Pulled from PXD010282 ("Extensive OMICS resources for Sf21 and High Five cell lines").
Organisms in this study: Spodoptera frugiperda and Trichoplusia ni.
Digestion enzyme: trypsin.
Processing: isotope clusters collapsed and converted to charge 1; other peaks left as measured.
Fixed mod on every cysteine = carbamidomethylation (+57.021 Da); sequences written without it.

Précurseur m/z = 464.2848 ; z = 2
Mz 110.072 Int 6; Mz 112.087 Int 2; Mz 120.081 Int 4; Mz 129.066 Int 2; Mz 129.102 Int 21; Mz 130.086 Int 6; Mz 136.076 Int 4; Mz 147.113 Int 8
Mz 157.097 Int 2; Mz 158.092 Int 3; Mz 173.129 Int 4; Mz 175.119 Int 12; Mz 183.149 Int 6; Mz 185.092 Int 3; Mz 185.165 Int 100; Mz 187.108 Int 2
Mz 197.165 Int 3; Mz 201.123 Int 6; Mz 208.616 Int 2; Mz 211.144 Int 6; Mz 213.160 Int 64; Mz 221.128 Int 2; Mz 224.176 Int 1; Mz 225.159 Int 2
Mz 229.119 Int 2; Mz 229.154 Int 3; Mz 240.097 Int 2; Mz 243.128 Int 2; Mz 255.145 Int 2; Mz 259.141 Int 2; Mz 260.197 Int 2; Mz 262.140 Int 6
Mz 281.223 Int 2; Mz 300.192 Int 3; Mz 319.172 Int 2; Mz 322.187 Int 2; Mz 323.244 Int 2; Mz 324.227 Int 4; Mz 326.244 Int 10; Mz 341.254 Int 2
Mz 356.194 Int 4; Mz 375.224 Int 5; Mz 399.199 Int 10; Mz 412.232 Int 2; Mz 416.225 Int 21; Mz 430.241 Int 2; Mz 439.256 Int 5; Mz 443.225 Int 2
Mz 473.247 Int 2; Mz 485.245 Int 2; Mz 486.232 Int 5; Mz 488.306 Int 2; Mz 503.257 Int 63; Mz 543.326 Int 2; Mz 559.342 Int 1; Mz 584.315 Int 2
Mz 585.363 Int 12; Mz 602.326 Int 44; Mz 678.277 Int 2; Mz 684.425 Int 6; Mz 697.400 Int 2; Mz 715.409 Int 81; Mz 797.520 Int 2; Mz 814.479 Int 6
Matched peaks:
m/z 175.119: y1 +R
m/z 319.172: y3 +SG
m/z 416.225: y4 +P
m/z 208.616: y4^2
m/z 503.257: y5 +S
m/z 602.326: y6 +V
m/z 715.409: y7 +L
m/z 814.479: y8 +V
m/z 213.160: b2 +LV
m/z 326.244: b3 +L
m/z 158.092: y1-17
m/z 399.199: y4-17
m/z 485.245: y5-18
m/z 486.232: y5-17
m/z 243.128: y5-18^2
m/z 584.315: y6-18
m/z 697.400: y7-18
m/z 185.165: a2
m/z 157.097: internal SP-28
m/z 185.092: internal SP
m/z 187.108: internal VS
m/z 300.192: internal LVS
m/z 112.087: R-17 immonium
What it could be:
1) LVLVSPSGR | 99%
Mods: none; Chemical formula: C41H74N12O12; Calculated mass: 926.5549 Da; Precursor error: +0.1 ppm; Intensity explained: 73%; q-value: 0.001; Neutral mass: 926.555 Da; Order not shown by the fragments: S7-G8